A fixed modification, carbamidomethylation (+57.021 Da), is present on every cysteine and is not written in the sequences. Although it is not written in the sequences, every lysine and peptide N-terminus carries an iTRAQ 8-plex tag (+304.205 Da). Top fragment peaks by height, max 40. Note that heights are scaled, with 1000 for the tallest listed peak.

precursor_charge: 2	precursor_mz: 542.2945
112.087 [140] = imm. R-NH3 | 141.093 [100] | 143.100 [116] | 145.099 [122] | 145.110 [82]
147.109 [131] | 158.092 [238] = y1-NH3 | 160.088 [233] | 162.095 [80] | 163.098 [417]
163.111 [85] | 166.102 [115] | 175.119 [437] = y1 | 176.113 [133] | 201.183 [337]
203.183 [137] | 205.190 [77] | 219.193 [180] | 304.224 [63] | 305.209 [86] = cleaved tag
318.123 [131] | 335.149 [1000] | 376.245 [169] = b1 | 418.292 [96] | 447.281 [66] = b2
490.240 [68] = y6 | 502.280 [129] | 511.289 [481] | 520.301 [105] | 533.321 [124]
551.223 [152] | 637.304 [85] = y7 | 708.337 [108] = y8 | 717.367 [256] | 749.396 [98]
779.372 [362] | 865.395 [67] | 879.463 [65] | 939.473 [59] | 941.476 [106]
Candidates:
1) AAFGGSGGR (98%)
Formula: C39[13C]7H74N15[15N]O14
Calculated mass: 1082.5776 Da
Mass error: -2.9 ppm
Intensity explained: 20%
Order not shown by the fragments: G4-G8

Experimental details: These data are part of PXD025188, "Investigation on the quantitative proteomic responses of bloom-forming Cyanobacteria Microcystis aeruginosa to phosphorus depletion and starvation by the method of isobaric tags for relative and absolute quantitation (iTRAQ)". Source organism: Microcystis aeruginosa. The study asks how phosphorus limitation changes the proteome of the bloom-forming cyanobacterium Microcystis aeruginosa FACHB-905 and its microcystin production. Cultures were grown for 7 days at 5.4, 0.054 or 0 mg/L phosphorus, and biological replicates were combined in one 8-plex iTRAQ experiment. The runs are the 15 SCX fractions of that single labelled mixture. The sample: strain: FACHB-905; material: cells; medium: BG-11 with varied phosphorus; time: 7 days; mixed conditions: phosphorus 5.4 mg/L (2 replicates), 0.054 mg/L (3 replicates), 0 mg/L (3 replicates); fraction: SCX fraction 7. Proteins were digested with trypsin. How were the spectra acquired? On Q Exactive HF, using HCD.